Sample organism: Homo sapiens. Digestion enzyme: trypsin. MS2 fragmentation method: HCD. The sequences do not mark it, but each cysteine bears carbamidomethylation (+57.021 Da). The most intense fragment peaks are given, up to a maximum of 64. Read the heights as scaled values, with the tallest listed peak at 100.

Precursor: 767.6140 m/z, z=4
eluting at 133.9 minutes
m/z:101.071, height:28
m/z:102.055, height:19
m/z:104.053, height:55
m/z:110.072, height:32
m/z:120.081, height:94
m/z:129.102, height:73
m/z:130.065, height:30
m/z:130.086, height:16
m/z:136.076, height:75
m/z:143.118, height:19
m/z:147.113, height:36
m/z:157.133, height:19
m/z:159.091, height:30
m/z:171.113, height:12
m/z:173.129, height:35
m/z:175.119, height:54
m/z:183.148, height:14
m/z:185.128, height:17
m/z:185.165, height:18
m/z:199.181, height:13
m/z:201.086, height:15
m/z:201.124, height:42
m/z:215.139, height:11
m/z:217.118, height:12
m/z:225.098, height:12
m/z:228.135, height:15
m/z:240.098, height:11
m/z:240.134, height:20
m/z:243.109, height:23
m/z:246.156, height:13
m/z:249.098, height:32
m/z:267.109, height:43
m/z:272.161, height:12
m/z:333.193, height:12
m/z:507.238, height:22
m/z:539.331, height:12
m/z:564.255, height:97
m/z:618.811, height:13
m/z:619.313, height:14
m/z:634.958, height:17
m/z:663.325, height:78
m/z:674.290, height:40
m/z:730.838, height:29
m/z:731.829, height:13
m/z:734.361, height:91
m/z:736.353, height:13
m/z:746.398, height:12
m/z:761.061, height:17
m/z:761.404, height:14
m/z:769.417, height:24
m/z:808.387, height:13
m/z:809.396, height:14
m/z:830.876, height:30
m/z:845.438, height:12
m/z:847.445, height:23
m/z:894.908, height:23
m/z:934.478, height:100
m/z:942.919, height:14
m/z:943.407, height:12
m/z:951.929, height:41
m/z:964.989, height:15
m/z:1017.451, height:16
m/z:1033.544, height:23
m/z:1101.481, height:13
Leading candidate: EHPDRFIECYIAEQNMVSIAVGCATR isolated at M+1
Estimated probability: 90%
PTMs: only the fixed ones | Chemical formula: C130H204N38O42S3 | Explained intensity: 73% | Cleavages seen: 15 of 25 | Protein match: Transketolase (TKT, P29401) | Organism: Homo sapiens | Residues the ladder does not order: E1-H2, P3-D4, R5-Y10, A12-E13, C23-T25
Identified fragments: [(934.478, "y9"), (564.255, "y5"), (120.081, "immonium F"), (734.361, "y7"), (663.325, "y6"), (136.076, "immonium Y"), (104.053, "immonium M"), (175.119, "y1"), (267.109, "b2"), (201.124, "int(SI)"), (951.929, "b15++"), (674.290, "b10++"), (173.129, "int(SI-CO)"), (249.098, "b2-H2O"), (110.072, "immonium H"), (830.876, "b13++"), (730.838, "b11++"), (101.071, "immonium Q"), (243.109, "int(QN)"), (894.908, "b14++"), (1033.544, "y10"), (847.445, "y8"), (507.238, "y4"), (102.055, "a1"), (143.118, "int(AV-CO)"), (157.133, "int(IA-CO)"), (634.958, "b15+++"), (185.128, "int(IA)"), (1017.451, "b16++"), (201.086, "int(AE)"), (228.135, "int(AVG)"), (942.919, "b15-H2O++"), (1101.481, "b18-H2O++"), (171.113, "int(AV)"), (272.161, "int(SIA)"), (943.407, "b15-NH3++"), (240.098, "b4++")]